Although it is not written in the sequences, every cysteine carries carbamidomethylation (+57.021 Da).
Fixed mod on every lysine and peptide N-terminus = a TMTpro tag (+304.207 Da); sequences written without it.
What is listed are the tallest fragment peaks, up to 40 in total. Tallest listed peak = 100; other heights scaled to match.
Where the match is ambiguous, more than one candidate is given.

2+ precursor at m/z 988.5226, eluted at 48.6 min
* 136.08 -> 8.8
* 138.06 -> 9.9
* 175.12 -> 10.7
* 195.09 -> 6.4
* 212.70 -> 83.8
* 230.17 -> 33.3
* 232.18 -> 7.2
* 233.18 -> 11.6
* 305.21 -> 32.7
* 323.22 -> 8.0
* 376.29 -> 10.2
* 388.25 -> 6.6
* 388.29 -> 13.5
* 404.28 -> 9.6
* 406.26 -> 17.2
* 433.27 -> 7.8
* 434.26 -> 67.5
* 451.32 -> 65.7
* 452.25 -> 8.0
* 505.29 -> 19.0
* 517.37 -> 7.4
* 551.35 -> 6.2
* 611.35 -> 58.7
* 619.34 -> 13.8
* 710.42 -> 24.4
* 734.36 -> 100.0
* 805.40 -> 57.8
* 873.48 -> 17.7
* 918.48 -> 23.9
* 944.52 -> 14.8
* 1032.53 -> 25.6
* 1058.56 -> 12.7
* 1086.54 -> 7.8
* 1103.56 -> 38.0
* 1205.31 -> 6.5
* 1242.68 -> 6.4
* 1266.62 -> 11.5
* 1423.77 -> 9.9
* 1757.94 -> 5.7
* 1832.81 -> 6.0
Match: EANDALNAYVCK
Estimated probability: 99%
PTMs: only the fixed ones
Theoretical neutral mass: 1975.0330 Da
Share of listed intensity explained: 70%
Measured neutral mass: 1975.031 Da
Explained peaks:
ion	m/z
y1	451.32
y2	611.35
y3	710.42
y4	873.48
y5	944.52
y6	1058.56
y8	1242.68
b1	434.26
b2	505.29
b3	619.34
b4	734.36
b5	805.40
b6	918.48
b7	1032.53
b8	1103.56
b9	1266.62
b8-NH3	1086.54
a1	406.26
immonium Y	136.08
whole tag	305.21

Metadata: Source species: Rattus norvegicus. Experimental condition: material: whole brain. Digestion was done with trypsin. MS2 spectra: HCD, acquired on Orbitrap Fusion.